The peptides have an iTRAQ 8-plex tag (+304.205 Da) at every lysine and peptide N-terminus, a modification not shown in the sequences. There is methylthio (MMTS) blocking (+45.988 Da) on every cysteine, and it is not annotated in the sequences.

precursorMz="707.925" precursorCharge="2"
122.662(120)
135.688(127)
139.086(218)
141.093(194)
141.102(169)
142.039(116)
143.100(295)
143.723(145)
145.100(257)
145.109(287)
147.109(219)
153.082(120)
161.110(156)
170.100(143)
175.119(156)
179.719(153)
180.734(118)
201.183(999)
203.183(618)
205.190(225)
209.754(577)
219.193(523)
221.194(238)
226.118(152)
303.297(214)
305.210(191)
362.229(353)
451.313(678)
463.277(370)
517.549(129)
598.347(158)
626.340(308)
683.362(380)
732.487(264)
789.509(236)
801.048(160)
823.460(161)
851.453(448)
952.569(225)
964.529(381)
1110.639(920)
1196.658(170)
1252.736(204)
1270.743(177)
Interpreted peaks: internal GPA at 226.12 | intact tag at 305.21 | b1 at 362.23 | y1 at 451.31 | b2 at 463.28 | a3 at 598.35 | b3 at 626.34 | b4 at 683.36 | y4 at 732.49 | y5 at 789.51 | a6 at 823.46 | b6 at 851.45 | y6 at 952.57 | b7 at 964.53
Proposed sequence: GTYGPAIK (99%)
PTMs: only the fixed ones; Formula: C51[13C]14H107N15[15N]2O17; Calculated mass: 1413.8441 Da; Bonds covered: 6 of 7; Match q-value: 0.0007; Residues the ladder does not order: P5-A6

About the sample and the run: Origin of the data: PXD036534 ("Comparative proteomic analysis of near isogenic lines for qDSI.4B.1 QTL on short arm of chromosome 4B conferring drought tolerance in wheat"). Organism of origin: Triticum aestivum. The enzyme used for digestion was trypsin. Instrument of acquisition: Q Exactive HF.